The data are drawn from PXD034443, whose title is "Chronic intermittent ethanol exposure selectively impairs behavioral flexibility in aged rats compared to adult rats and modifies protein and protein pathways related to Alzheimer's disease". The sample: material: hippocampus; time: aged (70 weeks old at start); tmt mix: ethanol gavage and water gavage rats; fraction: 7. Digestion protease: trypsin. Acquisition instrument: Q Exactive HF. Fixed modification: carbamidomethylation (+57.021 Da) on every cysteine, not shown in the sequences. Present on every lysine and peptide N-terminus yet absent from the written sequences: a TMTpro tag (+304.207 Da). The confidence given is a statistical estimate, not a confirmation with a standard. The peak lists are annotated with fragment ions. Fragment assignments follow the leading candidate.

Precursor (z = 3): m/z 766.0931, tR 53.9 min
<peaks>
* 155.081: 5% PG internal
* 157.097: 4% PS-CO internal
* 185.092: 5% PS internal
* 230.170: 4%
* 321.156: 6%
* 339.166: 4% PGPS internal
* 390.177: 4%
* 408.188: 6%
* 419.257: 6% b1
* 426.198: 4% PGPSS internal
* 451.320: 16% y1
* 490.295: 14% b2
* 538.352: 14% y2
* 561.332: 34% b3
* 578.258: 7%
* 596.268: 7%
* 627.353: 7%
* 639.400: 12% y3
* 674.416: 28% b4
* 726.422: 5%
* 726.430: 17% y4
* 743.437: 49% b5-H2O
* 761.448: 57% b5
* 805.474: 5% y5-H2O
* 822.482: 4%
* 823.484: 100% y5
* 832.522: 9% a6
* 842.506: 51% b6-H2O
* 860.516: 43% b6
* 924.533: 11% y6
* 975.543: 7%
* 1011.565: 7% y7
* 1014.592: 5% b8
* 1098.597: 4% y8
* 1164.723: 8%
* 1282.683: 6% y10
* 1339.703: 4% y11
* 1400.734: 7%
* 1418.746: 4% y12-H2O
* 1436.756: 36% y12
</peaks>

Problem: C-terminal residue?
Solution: Lysine, written K.

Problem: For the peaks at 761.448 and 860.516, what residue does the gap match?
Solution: The residue matching the gap of 99.068 is valine (V), residue mass 99.068.

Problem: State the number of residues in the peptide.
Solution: 18 amino acid residues.

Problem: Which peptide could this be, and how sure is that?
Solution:
1) NAAISVPGPSSSTPSTSK [99%]

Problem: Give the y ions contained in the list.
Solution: y1, y2, y3, y4, y5, y6, y7, y8, y10, y11 and y12.

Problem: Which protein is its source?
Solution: Protein phosphatase 4, regulatory subunit 4 (Ppp4r4, A0A8I6ADF5), residues 748 to 765.